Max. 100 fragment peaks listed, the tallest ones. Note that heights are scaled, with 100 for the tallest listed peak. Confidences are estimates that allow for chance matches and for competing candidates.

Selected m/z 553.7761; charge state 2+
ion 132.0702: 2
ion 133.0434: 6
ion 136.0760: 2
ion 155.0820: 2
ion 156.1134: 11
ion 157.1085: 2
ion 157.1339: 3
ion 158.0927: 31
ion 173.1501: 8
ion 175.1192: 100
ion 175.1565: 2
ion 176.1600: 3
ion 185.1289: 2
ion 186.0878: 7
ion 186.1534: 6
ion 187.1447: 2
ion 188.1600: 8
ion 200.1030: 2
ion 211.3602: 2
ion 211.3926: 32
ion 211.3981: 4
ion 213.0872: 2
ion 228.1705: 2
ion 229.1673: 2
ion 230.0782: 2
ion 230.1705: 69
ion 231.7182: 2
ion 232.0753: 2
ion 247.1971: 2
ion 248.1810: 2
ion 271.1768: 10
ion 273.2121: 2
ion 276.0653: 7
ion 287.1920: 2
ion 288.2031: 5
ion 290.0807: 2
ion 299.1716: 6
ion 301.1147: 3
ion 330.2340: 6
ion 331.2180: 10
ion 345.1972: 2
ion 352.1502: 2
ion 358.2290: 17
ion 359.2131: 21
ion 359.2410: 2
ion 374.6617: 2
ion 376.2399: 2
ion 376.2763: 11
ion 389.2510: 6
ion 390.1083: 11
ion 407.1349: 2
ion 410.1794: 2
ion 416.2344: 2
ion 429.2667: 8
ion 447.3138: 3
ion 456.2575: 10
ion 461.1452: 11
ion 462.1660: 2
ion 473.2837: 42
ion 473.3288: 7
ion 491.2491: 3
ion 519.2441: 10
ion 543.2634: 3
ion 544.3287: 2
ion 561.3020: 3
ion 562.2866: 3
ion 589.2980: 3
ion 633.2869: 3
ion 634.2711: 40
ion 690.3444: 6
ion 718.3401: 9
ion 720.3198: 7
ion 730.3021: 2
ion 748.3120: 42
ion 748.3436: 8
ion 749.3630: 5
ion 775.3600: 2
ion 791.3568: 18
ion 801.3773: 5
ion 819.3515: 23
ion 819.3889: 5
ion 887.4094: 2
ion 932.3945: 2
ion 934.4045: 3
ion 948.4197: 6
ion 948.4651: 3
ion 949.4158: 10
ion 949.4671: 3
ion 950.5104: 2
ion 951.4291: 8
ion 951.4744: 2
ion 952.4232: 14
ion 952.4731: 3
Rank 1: [+229.1629]-EC[+57.0215]DNALR
Probability: 99%
Modified residues: a TMT 6/10/11-plex tag on the N-terminus and carbamidomethylation on C2
Chemical formula: C41[13C]4H76N13[15N]O16S
Mass error: -1.1 ppm
Cleavages seen: 6 of 6
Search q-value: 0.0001
What each peak is:
immonium C(cam) 133.0434
y(1)-18 157.1085
int(AL-28) 157.1339
y(1)-17 158.0927
y(1) 175.1192
int(AL) 185.1289
int(NA) 186.0878
int(DN) 230.0782
intact tag 230.1705
y(2)-17 271.1768
int(C[+57.0215]D) 276.0653
y(2) 288.2031
int(NAL) 299.1716
int(DNA) 301.1147
a(1) 331.2180
b(1) 359.2131
y(3) 359.2410
int(C[+57.0215]DN) 390.1083
y(4)-17 456.2575
int(C[+57.0215]DNA) 461.1452
y(4) 473.2837
a(2) 491.2491
b(2) 519.2441
b(3) 634.2711
a(4) 720.3198
b(4)-18 730.3021
b(4) 748.3120
y(6) 748.3436
a(5) 791.3568
b(5) 819.3515

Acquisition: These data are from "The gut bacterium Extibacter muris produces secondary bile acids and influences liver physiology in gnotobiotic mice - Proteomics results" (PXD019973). Species of origin: Mus musculus. Sample conditions: material: liver. The digest was prepared with trypsin. Source instrument: Q Exactive HF.